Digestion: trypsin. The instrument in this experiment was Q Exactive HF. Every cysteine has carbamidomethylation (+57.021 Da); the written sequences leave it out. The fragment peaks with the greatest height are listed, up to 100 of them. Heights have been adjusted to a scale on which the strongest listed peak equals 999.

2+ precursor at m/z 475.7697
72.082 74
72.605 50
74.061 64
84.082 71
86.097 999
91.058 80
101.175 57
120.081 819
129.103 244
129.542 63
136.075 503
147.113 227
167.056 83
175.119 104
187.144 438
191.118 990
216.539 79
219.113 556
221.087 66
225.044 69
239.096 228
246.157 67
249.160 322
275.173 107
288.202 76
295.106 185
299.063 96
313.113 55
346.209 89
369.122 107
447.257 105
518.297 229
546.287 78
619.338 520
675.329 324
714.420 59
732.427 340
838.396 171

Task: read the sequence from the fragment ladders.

Since the precursor at m/z 475.7697 has charge 2+, its neutral mass is 949.525 Da.

y series, read from the C-terminus, starting from water plus a proton (19.018):
y1 147.113: +128.095 = K
y2 275.173: +128.060 = Q
y3 346.209: +71.036 = A
y4 447.257: +101.048 = T
y5 518.297: +71.040 = A
y6 619.338: +101.041 = T
y7 732.427: +113.089 = L/I
Mass difference, last y ion to MH+: 218.11 = maybe A + F; order not shown

So far the sequence reads <gap 218.11>LTATAQK, with masses in place of the unread parts. L stands for leucine or isoleucine, which have the same mass.

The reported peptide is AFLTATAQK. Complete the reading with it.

- AF: calculated 218.106, observed 218.11
Peptide mass: 949.523 Da (calculated).

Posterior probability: 0.99
Ion assignments:
74.061: Imm-T
84.082: Imm-K-17
86.097: Imm-L/I
120.081: Imm-F
129.103: y1-18
147.113: y1
191.118: a2
219.113: b2
275.173: y2
346.209: y3
447.257: y4
518.297: y5
619.338: y6
714.420: y7-18
732.427: y7